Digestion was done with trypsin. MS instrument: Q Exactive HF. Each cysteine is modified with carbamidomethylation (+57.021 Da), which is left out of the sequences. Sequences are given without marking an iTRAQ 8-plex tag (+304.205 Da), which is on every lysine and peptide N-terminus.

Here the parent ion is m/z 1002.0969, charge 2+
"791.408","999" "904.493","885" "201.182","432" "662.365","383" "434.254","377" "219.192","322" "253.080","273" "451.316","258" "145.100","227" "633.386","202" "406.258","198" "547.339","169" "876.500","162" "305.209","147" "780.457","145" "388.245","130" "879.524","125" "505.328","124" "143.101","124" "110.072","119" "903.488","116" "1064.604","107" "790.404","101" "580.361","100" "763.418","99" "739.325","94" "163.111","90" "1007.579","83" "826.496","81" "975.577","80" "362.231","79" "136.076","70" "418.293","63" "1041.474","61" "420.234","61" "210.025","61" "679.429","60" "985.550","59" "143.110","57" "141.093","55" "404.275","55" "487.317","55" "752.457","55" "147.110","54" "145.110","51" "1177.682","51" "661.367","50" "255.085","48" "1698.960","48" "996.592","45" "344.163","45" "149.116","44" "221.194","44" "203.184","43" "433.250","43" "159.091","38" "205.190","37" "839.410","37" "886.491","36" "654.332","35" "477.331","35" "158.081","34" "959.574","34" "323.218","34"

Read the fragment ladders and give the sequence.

The precursor at m/z 1002.0969 with charge 2+ has a neutral mass of 2002.179 Da.

y series, C-terminal end first, starting from the mass of water plus a proton (19.018):
y1 451.316: +432.298 = K(+304.21)
y2 580.361: +129.045 = E
y3 679.429: +99.068 = V
y4 826.496: +147.067 = F
y6 996.592: +170.096 = a gap that may be A + V, or G + L/I (this step gives no order)
Interval from the last y ion to the full peptide (MH+): 1006.59 = a gap that this step does not resolve

With a proton (1.007) as the starting point, the b ladder from the N-terminus reads:
b1 406.258: +405.251 = T with the terminal +304.21
b2 505.328: +99.070 = V
b3 633.386: +128.058 = Q
b4 780.457: +147.071 = F
b5 879.524: +99.067 = V
b6 1007.579: +128.055 = Q
b7 1064.604: +57.025 = G
b8 1177.682: +113.078 = L/I

With a calculated mass of 2002.171 Da, TVQFVQGIFVEK is the matched peptide. The masses do not tell L from I, so that choice is not read from the ladders.

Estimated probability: 0.99
Fragment annotation: 305.209 whole tag, 406.258 b1, 451.316 y1, 477.331 a2, 487.317 b2-H2O, 505.328 b2, 580.361 y2, 633.386 b3, 679.429 y3, 752.457 a4, 780.457 b4, 826.496 y4, 879.524 b5, 996.592 y6, 1007.579 b6, 1064.604 b7, 1177.682 b8